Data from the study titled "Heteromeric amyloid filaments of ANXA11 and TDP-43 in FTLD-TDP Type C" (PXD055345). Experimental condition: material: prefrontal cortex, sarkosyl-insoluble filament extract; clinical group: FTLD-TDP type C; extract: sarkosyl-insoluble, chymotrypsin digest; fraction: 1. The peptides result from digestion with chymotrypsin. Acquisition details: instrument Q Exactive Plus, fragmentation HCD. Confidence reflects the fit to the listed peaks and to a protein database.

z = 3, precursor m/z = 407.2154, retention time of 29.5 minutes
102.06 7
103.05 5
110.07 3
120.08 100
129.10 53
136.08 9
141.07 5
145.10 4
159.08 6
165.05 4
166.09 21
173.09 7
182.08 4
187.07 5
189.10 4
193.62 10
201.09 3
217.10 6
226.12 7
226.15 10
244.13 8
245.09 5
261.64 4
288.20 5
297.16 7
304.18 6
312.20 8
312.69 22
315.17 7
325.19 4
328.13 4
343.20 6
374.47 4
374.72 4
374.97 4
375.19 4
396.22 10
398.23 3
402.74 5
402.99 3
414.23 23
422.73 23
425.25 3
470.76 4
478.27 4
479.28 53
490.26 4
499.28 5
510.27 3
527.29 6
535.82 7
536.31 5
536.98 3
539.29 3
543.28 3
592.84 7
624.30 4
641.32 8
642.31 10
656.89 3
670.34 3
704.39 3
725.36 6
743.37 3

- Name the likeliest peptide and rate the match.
  ADKVPKTAENF
Certainty: confident, 99%

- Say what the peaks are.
  y1 at 166.09; b2 at 187.07; b3 at 315.17; b4 at 414.23; b9++ at 470.76; b3-H2O at 297.16; b4-H2O at 396.22; a2 at 159.08; internal DKV at 343.20; internal PKTAEN at 641.32; imm. E at 102.06; imm. F at 120.08

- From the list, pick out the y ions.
  y1.

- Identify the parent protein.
  Peptidyl-prolyl cis-trans isomerase A (PPIA, P62937), residues 26 to 36.